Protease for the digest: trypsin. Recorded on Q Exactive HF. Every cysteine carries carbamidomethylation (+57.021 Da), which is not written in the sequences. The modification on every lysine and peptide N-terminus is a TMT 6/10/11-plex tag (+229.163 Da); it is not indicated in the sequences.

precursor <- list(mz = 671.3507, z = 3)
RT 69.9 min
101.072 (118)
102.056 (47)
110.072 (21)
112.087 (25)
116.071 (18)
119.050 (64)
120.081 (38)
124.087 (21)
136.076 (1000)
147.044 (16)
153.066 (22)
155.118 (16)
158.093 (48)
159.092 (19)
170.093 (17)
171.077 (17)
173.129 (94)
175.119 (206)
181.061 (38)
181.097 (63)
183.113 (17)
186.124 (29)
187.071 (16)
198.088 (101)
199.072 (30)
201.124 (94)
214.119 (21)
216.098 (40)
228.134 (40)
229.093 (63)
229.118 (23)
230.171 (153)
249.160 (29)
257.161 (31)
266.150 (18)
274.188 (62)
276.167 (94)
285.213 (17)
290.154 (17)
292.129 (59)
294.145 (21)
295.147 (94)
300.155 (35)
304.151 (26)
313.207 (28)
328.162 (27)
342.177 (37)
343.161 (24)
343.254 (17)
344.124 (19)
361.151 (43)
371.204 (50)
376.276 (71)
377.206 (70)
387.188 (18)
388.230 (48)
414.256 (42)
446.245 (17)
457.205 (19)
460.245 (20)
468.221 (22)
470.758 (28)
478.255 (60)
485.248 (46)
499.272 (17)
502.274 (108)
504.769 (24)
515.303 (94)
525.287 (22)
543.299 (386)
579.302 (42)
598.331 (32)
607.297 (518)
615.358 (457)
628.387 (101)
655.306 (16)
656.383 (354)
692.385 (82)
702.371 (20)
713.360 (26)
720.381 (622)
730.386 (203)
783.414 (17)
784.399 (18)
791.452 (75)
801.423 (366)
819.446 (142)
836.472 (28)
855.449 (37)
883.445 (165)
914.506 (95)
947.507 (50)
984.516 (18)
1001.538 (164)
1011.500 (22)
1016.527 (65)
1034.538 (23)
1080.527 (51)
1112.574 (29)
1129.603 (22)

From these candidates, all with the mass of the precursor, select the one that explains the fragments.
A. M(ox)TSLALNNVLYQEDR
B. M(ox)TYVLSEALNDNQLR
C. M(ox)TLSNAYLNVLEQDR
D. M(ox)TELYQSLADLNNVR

D
Count the b and y ions that match: 3 for A, 3 for B, 3 for C and 16 for D.

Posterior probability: 99%
Annotation: 101.072 = immonium Q, 102.056 = immonium E, 112.087 = immonium R-NH3, 136.076 = immonium Y, 158.093 = y1-NH3, 173.129 = SL-CO internal, 175.119 = y1, 183.113 = SL-H2O internal, 186.124 = NV-CO internal, 187.071 = AD internal, 198.088 = QS-H2O internal, 201.124 = SL internal, 214.119 = NV internal, 216.098 = QS internal, 228.134 = LN internal, 229.093 = NN internal, 229.118 = DL internal, 230.171 = intact tag, 257.161 = y2-NH3, 274.188 = y2, 292.129 = YQ internal, 300.155 = LAD internal, 328.162 = NNV internal, 342.177 = LNN internal, 343.161 = DLN internal, 371.204 = y3-NH3, 377.206 = b1, 387.188 = SLAD internal, 388.230 = y3, 414.256 = b2-CH4SO, 457.205 = DLNN internal, 460.245 = b2-H2O, 478.255 = b2, 485.248 = y4-NH3, 502.274 = y4, 543.299 = b3-CH4SO, 579.302 = a3, 598.331 = y5-NH3, 607.297 = b3, 615.358 = y5, 656.383 = b4-CH4SO, 692.385 = a4, 702.371 = b4-H2O, 713.360 = y6-NH3, 720.381 = b4, 730.386 = y6, 783.414 = y7-H2O, 784.399 = y7-NH3, 801.423 = y7, 819.446 = b5-CH4SO, 855.449 = a5, 883.445 = b5, 914.506 = y8, 947.507 = b6-CH4SO, 984.516 = y9-NH3, 1001.538 = y9, 1011.500 = b6, 1034.538 = b7-CH4SO, 1080.527 = b7-H2O, 1112.574 = y10-NH3, 1129.603 = y10